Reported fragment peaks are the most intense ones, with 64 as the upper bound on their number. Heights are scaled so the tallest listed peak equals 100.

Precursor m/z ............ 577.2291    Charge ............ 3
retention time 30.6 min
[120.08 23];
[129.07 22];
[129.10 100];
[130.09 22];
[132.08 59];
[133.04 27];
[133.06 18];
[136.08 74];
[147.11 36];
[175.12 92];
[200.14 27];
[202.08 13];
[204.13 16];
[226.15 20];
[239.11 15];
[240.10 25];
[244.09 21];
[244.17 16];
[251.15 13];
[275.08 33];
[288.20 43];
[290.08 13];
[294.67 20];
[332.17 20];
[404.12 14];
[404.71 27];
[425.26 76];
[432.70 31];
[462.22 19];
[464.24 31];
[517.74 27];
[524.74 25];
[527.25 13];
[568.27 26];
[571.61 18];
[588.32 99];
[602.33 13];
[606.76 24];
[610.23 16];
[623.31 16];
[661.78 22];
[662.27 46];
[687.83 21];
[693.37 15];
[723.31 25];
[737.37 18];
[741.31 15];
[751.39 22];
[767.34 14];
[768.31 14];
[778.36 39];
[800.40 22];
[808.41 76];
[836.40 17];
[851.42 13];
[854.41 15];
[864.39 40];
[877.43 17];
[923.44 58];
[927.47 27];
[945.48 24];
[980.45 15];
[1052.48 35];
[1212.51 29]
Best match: NC[+57.0215]DQC[+57.0215]EDGYYHIR
Match confidence: very high, 99%
Mods: carbamidomethylation on C2 and carbamidomethylation on C5 | Chemical formula: C70H100N22O26S2 | Mass error: +2.0 ppm | Share of listed intensity explained: 48% | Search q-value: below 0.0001 | From protein: Laminin subunit gamma-1 (A0A7M7G9M7) | Position in protein: 916-928 | Taxon: Nasonia vitripennis | Neutral mass: 1728.665 Da
Assigned peaks: 133.04 (imm(C(cam))); 136.08 (imm(Y)); 175.12 (y(1)); 244.09 (internal-DQ); 251.15 (internal-HI); 275.08 (b(2)); 288.20 (y(2)); 290.08 (internal-C[+57.0215]E); 294.67 (y(4)++); 404.12 (internal-C[+57.0215]DQ); 404.71 (y(6)++); 425.26 (y(3)); 462.22 (y(7)++); 517.74 (y(8)-H2O++); 588.32 (y(4)); 606.76 (y(9)++); 661.78 (y(10)-H2O++); 662.27 (y(10)-NH3++); 751.39 (y(5)); 808.41 (y(6)); 923.44 (y(7)); 1052.48 (y(8)); 1212.51 (y(9))

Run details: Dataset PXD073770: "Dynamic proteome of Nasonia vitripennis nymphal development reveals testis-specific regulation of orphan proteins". Source organism: Nasonia vitripennis. The peptides come from proteins digested with trypsin. Spectrometer: Q Exactive HF.